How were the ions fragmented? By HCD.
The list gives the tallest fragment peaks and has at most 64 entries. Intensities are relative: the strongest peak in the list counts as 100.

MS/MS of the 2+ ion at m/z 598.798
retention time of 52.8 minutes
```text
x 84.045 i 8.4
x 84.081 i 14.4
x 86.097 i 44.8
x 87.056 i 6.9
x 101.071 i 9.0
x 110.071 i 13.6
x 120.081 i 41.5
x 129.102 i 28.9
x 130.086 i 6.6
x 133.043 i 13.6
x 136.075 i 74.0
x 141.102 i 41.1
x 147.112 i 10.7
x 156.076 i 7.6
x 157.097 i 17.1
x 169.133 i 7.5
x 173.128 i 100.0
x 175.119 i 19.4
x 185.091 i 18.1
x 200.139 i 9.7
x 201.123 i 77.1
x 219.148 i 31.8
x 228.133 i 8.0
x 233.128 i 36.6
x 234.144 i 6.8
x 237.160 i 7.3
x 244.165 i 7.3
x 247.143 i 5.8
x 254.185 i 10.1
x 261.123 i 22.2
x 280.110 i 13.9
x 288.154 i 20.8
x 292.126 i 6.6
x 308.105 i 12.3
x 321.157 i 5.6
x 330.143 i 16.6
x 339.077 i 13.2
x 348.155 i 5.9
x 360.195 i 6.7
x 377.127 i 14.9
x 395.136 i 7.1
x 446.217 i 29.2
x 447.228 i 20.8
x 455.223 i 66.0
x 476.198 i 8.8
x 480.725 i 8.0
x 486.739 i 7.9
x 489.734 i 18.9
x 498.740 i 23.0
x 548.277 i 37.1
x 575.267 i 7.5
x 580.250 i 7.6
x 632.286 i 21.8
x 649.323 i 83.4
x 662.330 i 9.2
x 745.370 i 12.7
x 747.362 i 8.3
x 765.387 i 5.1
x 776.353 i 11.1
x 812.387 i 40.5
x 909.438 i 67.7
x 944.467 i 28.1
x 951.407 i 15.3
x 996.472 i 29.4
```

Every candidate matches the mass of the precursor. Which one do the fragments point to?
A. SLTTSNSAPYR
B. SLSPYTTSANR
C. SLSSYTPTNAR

B.

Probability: 0.99
Ions assigned:
173.13  a2
649.32  b6
201.12  b2
136.08  immonium Y
909.44  y8
455.22  y8++
86.10  immonium L/I
812.39  y7
233.13  PY-CO internal
996.47  y9
446.22  y8-H2O++
498.74  y9++
261.12  PY internal
447.23  y4
288.15  b3
175.12  y1
489.73  y9-H2O++
185.09  SP internal
157.10  SP-CO internal
330.14  SPY-H2O internal
87.06  immonium N
360.20  y3
348.16  SPY internal